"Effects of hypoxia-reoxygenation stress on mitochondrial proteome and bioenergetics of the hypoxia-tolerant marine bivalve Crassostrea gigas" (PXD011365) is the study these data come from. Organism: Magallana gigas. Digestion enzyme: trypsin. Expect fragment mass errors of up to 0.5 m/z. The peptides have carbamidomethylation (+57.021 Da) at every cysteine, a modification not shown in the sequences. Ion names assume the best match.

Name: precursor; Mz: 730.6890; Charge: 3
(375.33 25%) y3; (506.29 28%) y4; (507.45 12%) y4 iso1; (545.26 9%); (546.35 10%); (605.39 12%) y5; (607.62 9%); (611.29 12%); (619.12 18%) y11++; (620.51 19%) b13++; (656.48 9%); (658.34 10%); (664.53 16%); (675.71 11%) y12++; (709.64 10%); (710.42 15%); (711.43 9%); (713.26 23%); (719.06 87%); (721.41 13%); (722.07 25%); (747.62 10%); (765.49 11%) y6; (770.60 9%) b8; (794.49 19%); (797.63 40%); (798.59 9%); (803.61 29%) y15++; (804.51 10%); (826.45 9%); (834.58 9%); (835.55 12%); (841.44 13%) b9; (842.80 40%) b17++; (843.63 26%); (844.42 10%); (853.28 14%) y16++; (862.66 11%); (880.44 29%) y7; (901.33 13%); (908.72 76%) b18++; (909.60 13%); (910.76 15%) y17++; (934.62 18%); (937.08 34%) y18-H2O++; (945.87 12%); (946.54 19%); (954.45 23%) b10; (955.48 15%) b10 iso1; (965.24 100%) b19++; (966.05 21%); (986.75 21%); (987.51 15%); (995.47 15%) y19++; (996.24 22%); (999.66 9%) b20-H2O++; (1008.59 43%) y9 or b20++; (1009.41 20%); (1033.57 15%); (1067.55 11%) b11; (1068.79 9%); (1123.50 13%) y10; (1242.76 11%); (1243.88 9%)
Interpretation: AEVADVANAILDGADCVMLSR
Posterior probability: 0.99
Elemental formula: C90H152N26O33S2 | Precursor error: -0.2 ppm | Explained intensity: 49% | Cleavages seen: 15 of 20